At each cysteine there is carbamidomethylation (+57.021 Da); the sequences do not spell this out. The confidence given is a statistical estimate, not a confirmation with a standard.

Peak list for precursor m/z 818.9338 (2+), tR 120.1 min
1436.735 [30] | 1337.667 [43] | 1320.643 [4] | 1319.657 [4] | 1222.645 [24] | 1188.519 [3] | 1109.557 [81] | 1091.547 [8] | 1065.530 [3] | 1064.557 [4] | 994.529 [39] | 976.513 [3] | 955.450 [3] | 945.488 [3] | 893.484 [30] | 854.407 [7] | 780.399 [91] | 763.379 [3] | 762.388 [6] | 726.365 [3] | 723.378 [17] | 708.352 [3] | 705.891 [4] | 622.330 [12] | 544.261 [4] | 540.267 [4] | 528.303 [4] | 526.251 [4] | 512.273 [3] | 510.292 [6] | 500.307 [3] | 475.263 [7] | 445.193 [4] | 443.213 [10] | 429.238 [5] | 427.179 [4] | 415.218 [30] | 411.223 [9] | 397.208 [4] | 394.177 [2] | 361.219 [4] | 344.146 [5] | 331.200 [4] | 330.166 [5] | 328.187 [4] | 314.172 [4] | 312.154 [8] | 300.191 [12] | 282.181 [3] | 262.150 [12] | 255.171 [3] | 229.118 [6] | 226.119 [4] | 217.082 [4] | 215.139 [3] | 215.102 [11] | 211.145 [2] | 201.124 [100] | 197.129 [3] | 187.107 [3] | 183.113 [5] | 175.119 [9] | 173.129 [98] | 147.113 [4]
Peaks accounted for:
y1: 175.119
y2: 262.150
y3: 361.219
y4: 475.263
y5: 622.330
y6: 723.378
y7: 780.399
y8: 893.484
y9: 994.529
y10: 1109.557
y11: 1222.645
y12: 1337.667
y13: 1436.735
b2: 201.124
b3: 300.191
b4: 415.218
b5: 528.303
y7-H2O: 762.388
y7-NH3: 763.379
y9-H2O: 976.513
y10-H2O: 1091.547
y12-H2O: 1319.657
y12-NH3: 1320.643
b2-H2O: 183.113
b3-H2O: 282.181
b4-H2O: 397.208
b5-H2O: 510.292
b7-H2O: 726.365
a2: 173.129
a5: 500.307
internal VS: 187.107
internal TL-H2O: 197.129
internal VD: 215.102
internal TL: 215.139
internal DT: 217.082
internal DI: 229.118
internal IDT-H2O: 312.154
internal VVD: 314.172
internal VDI: 328.187
internal IDT: 330.166
internal DID: 344.146
internal VDID: 443.213
internal DIDT: 445.193
ID: TVVDIDTLGTFNVSR
Confidence: confident
Alternative assignments: none close
Modified residues: none
Formula: C71H117N19O25
Error: +3.8 ppm
Bonds covered: 13 of 14
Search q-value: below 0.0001
Measured neutral mass: 1635.853 Da

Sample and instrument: Taxon: Rattus norvegicus. Sample conditions: strain: Sprague-Dawley; material: liver; treatment: none (standard diet alone); dose: 0 mg/kg body weight; medium: standard diet; time: 12 weeks. Cleaved with trypsin. Spectra were acquired by HCD fragmentation; the instrument was Q Exactive.